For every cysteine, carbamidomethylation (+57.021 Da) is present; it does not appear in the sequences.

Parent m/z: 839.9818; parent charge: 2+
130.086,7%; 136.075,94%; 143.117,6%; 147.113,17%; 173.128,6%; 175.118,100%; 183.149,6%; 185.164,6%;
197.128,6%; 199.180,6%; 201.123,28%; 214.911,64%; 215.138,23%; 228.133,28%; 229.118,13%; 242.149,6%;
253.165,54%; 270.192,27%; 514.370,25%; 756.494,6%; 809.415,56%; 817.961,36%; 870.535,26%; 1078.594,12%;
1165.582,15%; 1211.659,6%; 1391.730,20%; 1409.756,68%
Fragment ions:
y_1 175.118
y_4 514.370
y_6 756.494
y_7 870.535
y_10 1211.659
y_12 1409.756
b_2 270.192
b_7 809.415
b_10 1165.582
b_2-NH3 253.165
int NL 228.133
Candidates:
1) LRPTPEDNLEIILR: 99%
Formula: C74H127N21O23
Precursor mass error: +4.6 ppm
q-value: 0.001
Observed mass: 1677.949 Da

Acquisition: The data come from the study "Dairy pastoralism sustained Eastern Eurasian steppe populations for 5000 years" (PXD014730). The sample: organism: Homo sapiens (ancient); material: dental calculus; extract: demineralized, SP3 protein extraction. The protease here was trypsin. The experiment used Q Exactive as its mass spectrometer.